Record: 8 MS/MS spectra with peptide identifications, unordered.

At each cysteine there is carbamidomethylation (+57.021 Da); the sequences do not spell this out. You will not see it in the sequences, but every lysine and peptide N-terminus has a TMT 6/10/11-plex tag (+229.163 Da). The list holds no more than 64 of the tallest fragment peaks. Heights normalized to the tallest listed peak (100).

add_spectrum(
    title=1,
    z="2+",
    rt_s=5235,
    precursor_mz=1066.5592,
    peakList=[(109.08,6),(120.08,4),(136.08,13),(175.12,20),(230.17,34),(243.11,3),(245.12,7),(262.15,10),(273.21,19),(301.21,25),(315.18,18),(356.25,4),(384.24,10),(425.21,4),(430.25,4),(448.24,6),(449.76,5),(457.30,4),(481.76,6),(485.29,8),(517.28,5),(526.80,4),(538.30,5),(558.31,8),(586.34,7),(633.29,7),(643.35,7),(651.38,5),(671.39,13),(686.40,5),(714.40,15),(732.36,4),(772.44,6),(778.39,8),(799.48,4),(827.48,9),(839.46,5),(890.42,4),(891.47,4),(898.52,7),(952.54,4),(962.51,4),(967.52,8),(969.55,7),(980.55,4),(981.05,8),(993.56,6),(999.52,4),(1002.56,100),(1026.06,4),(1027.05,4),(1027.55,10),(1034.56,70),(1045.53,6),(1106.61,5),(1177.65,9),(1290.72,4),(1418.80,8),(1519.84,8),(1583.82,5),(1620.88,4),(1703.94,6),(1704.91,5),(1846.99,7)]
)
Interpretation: AM(ox)TTGAIAAM(ox)LSTILYSR [very strong]
Mods: oxidation on M2 and oxidation on M10; Explained intensity: 53%; Bonds covered: 12 of 17; Source protein: Proteasome subunit beta type-1 (Psmb1, O09061); Precursor neutral mass: 2131.104 Da
Peaks accounted for: [(136.08, "Imm-Y"), (175.12, "y1"), (230.17, "whole tag"), (245.12, "y2-NH3"), (262.15, "y2"), (273.21, "a1"), (301.21, "b1"), (384.24, "b2-CH4SO"), (425.21, "y3"), (448.24, "b2"), (485.29, "b3-CH4SO"), (538.30, "y4"), (586.34, "b4-CH4SO"), (643.35, "b5-CH4SO"), (651.38, "y5"), (714.40, "b6-CH4SO"), (778.39, "b6"), (827.48, "b7-CH4SO"), (839.46, "y7"), (891.47, "b7"), (898.52, "b8-CH4SO"), (952.54, "y8"), (962.51, "b8"), (969.55, "b9-CH4SO"), (1034.56, "prec-CH4SO++"), (1106.61, "y10-CH4SO"), (1177.65, "y11-CH4SO"), (1418.80, "y14-CH4SO"), (1519.84, "y15-CH4SO")]

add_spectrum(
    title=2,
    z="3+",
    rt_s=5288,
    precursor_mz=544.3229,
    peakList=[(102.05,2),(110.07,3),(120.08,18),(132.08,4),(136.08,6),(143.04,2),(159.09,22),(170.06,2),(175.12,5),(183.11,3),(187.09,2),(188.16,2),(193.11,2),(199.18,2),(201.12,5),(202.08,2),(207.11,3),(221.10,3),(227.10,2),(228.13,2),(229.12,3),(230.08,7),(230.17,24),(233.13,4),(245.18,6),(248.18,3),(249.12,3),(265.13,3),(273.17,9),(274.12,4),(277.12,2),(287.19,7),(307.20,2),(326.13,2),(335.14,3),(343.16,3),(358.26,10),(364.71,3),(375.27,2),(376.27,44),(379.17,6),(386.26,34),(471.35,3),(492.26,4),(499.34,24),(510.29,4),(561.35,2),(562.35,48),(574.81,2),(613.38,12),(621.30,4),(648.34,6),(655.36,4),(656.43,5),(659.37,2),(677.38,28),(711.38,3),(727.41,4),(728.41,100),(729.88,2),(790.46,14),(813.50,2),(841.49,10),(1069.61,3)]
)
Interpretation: GVINDILDWK [very strong]
Mods: only the fixed ones; Explained intensity: 75%; Bonds covered: 9 of 9; Source protein: Acetyl-CoA carboxylase 1 (Acaca, Q5SWU9); Precursor neutral mass: 1629.947 Da
Peaks accounted for: [(159.09, "Imm-W"), (201.12, "DI-CO internal"), (202.08, "ND-CO internal"), (228.13, "IN internal"), (229.12, "DI internal"), (230.08, "ND internal"), (230.17, "whole tag"), (273.17, "y2-NH3++"), (287.19, "b1"), (343.16, "IND internal"), (358.26, "a2"), (376.27, "y1"), (386.26, "b2"), (471.35, "a3"), (499.34, "b3"), (562.35, "y2"), (613.38, "b4"), (659.37, "y3-H2O"), (677.38, "y3"), (711.38, "b5-NH3"), (728.41, "b5"), (790.46, "y4"), (813.50, "a6"), (841.49, "b6"), (1069.61, "b8")]

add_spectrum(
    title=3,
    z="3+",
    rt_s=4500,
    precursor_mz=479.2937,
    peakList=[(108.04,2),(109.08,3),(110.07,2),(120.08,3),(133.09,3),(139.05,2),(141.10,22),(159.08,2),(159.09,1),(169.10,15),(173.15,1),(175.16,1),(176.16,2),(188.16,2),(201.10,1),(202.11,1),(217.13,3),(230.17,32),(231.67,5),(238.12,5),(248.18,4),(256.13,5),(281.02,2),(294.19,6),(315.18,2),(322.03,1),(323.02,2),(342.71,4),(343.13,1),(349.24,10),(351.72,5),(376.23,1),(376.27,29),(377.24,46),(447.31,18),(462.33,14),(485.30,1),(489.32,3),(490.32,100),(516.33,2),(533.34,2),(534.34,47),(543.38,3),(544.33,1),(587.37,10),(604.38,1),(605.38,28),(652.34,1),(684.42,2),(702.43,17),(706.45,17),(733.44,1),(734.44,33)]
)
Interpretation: FIPFPASAK [very strong]
Mods: only the fixed ones; Explained intensity: 90%; Bonds covered: 8 of 8; Source protein: Tapasin (Tapbp, Q9R233); Precursor neutral mass: 1434.859 Da
Peaks accounted for: [(120.08, "Imm-F"), (141.10, "PA-CO internal"), (159.08, "AS internal"), (169.10, "PA internal"), (230.17, "whole tag"), (238.12, "PAS-H2O internal"), (256.13, "PAS internal"), (294.19, "y4-H2O++"), (342.71, "y5-H2O++"), (349.24, "a1"), (351.72, "y5++"), (376.27, "y1"), (377.24, "b1"), (447.31, "y2"), (462.33, "a2"), (490.32, "b2"), (516.33, "y3-H2O"), (534.34, "y3"), (587.37, "b3"), (605.38, "y4"), (684.42, "y5-H2O"), (702.43, "y5"), (706.45, "a4"), (734.44, "b4")]

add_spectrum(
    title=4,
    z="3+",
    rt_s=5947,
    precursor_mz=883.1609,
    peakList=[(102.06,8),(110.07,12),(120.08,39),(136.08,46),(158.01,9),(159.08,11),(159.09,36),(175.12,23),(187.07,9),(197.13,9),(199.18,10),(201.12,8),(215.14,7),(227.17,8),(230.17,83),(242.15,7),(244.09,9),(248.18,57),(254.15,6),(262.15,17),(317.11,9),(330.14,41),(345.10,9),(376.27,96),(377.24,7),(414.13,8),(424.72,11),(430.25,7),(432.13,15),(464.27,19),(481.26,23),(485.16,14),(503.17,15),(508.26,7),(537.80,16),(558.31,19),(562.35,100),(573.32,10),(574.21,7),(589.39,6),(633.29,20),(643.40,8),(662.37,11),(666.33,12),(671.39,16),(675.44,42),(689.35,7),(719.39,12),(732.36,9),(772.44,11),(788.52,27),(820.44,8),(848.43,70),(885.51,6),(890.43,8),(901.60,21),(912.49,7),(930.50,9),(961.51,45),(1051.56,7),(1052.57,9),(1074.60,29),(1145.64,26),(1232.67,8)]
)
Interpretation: FSPTGEILASGGDDAVILLWK [very strong]
Mods: only the fixed ones; Explained intensity: 58%; Bonds covered: 14 of 20; Source protein: Chromatin assembly factor 1 subunit B (Chaf1b, Q9D0N7); Precursor neutral mass: 2646.461 Da
Peaks accounted for: [(102.06, "Imm-E"), (120.08, "Imm-F"), (159.08, "TG internal"), (159.09, "Imm-W"), (187.07, "GE internal"), (199.18, "IL-CO internal"), (227.17, "IL internal"), (230.17, "whole tag"), (317.11, "SGGD internal"), (345.10, "GGDD internal"), (376.27, "y1"), (377.24, "b1"), (464.27, "b2"), (562.35, "y2"), (662.37, "b4"), (675.44, "y3"), (719.39, "b5"), (788.52, "y4"), (820.44, "a6"), (848.43, "b6"), (901.60, "y5"), (961.51, "b7"), (1074.60, "b8"), (1145.64, "b9"), (1232.67, "b10")]

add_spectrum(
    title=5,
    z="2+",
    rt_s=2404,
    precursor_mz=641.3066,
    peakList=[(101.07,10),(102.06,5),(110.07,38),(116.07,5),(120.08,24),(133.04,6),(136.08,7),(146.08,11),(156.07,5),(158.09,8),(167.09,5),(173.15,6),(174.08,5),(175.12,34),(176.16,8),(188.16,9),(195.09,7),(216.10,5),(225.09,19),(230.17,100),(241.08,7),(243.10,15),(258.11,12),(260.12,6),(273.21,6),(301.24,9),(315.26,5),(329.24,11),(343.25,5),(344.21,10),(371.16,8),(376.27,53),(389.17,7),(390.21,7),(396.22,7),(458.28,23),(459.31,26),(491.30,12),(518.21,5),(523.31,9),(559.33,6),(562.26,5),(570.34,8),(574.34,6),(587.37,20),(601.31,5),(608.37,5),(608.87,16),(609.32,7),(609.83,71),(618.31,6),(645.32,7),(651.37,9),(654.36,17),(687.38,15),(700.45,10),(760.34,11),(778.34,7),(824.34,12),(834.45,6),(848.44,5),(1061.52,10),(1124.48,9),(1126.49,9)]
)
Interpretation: LDCCLSER [strong]
Mods: only the fixed ones; Explained intensity: 25%; Bonds covered: 5 of 7; Source protein: WD repeat domain-containing protein 83 (Wdr83, Q9DAJ4); Precursor neutral mass: 1280.599 Da
Peaks accounted for: [(102.06, "Imm-E"), (133.04, "Imm-C(cam)"), (158.09, "y1-NH3"), (175.12, "y1"), (230.17, "whole tag"), (315.26, "a1"), (343.25, "b1"), (458.28, "b2"), (618.31, "b3"), (778.34, "b4"), (824.34, "y6")]

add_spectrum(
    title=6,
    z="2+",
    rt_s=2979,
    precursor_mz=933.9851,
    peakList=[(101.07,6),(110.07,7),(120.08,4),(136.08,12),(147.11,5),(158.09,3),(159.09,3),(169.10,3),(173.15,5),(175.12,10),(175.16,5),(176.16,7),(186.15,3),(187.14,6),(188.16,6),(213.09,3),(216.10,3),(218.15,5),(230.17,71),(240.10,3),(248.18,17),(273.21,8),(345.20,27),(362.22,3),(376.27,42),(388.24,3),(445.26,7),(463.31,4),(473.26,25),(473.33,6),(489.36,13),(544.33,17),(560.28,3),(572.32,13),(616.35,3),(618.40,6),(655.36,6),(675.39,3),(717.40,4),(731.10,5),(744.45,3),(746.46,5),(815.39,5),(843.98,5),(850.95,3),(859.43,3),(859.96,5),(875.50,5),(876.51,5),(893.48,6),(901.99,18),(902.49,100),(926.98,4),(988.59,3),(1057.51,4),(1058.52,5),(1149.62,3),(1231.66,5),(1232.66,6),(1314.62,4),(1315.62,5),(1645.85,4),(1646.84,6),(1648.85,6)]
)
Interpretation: DQVM(ox)CIEQEIK [very strong]
Mods: oxidation on M4; Explained intensity: 51%; Bonds covered: 9 of 10; Source protein: Signal transducer and activator of transcription 1 (Stat1, P42225); Precursor neutral mass: 1865.956 Da
Peaks accounted for: [(101.07, "Imm-Q"), (230.17, "whole tag"), (345.20, "b1"), (376.27, "y1"), (445.26, "a2"), (473.26, "b2"), (489.36, "y2"), (544.33, "a3"), (572.32, "b3"), (618.40, "y3"), (655.36, "b4-CH4SO"), (746.46, "y4"), (815.39, "b5-CH4SO"), (875.50, "y5"), (876.51, "y5 isotope"), (901.99, "prec-CH4SO++"), (988.59, "y6"), (1057.51, "b7-CH4SO"), (1058.52, "b7-CH4SO isotope"), (1231.66, "y8-CH4SO"), (1232.66, "y8-CH4SO isotope"), (1314.62, "b9-CH4SO"), (1315.62, "b9-CH4SO isotope")]

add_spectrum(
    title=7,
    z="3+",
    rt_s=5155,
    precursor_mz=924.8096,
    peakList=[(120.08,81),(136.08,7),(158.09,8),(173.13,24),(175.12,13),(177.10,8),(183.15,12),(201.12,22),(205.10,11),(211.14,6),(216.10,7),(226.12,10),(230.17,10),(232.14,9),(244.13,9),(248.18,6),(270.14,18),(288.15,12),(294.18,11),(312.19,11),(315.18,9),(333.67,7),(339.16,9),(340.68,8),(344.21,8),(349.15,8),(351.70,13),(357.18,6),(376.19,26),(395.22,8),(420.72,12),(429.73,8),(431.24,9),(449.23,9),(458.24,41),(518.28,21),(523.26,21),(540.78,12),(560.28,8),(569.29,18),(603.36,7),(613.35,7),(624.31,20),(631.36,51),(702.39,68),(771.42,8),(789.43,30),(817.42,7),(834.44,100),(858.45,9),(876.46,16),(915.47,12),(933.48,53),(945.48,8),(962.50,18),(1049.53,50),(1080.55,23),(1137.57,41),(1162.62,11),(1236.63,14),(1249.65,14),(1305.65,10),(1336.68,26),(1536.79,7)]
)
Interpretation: NSSLASSGFGVSLSSLSQPLTFGSGR [very strong]
Mods: only the fixed ones; Explained intensity: 84%; Bonds covered: 22 of 25; Source protein: Lysine-specific demethylase 3B (Kdm3b, Q6ZPY7); Precursor neutral mass: 2771.407 Da
Peaks accounted for: [(120.08, "Imm-F"), (158.09, "y1-NH3"), (173.13, "SL-CO internal"), (175.12, "y1"), (177.10, "GF-CO internal"), (183.15, "PL-CO internal"), (201.12, "SL internal"), (205.10, "GF internal"), (211.14, "PL internal"), (216.10, "SQ internal"), (226.12, "QP internal"), (230.17, "whole tag"), (232.14, "y2"), (244.13, "GVS internal"), (270.14, "SSL-H2O internal"), (288.15, "SSL internal"), (294.18, "PLT-H2O internal"), (312.19, "PLT internal"), (344.21, "b1"), (349.15, "SGFG internal"), (376.19, "y4"), (431.24, "b2"), (518.28, "b3"), (523.26, "y5"), (603.36, "a4"), (613.35, "b4-H2O"), (624.31, "y6"), (631.36, "b4"), (702.39, "b5"), (771.42, "b6-H2O"), (789.43, "b6"), (817.42, "y8-NH3"), (834.44, "y8"), (858.45, "b7-H2O"), (876.46, "b7"), (915.47, "b8-H2O"), (933.48, "b8"), (945.48, "y9-NH3"), (962.50, "y9"), (1049.53, "y10"), (1080.55, "b9"), (1137.57, "b10"), (1162.62, "y11"), (1236.63, "b11"), (1249.65, "y12"), (1305.65, "b12-H2O"), (1336.68, "y13"), (1536.79, "y15")]

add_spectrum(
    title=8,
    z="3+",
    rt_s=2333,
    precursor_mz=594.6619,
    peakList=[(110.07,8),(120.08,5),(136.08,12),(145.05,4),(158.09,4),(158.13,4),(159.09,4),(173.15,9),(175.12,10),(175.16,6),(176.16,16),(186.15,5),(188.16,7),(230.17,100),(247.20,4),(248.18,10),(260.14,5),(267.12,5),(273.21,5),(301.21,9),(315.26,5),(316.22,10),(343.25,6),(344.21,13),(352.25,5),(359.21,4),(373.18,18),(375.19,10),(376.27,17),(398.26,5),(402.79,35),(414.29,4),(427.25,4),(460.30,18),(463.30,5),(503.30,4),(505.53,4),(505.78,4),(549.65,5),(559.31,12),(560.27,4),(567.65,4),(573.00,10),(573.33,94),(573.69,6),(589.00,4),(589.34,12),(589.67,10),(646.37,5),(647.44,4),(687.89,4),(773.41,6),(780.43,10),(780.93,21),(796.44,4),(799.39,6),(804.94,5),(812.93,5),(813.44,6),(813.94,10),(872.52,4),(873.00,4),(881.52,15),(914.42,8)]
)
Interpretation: NM(ox)WADDAKK [very strong]
Mods: oxidation on M2; Explained intensity: 46%; Bonds covered: 5 of 8; Source protein: DNA polymerase eta (Polh, Q9JJN0); Precursor neutral mass: 1780.964 Da
Peaks accounted for: [(159.09, "Imm-W"), (230.17, "whole tag"), (316.22, "a1"), (344.21, "b1"), (376.27, "y1"), (402.79, "y3++"), (427.25, "b2-CH4SO"), (460.30, "y4++"), (573.33, "prec-CH4SO+++"), (646.37, "y7++"), (799.39, "b5-CH4SO"), (914.42, "b6-CH4SO")]

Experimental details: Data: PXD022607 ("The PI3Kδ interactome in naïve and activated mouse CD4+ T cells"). The sample was taken from Mus musculus. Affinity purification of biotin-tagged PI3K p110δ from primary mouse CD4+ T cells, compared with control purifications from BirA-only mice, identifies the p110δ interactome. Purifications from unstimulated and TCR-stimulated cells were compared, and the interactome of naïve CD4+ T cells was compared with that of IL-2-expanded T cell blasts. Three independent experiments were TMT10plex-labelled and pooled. Recorded for this sample: material: CD4+ T cell blasts; extract: streptavidin affinity purification; mixed: p110δ-AviTag vs control pull-down, unstimulated vs TCR-stimulated. Proteins were digested with trypsin. Mass spectrometer Q Exactive Plus, fragmentation HCD.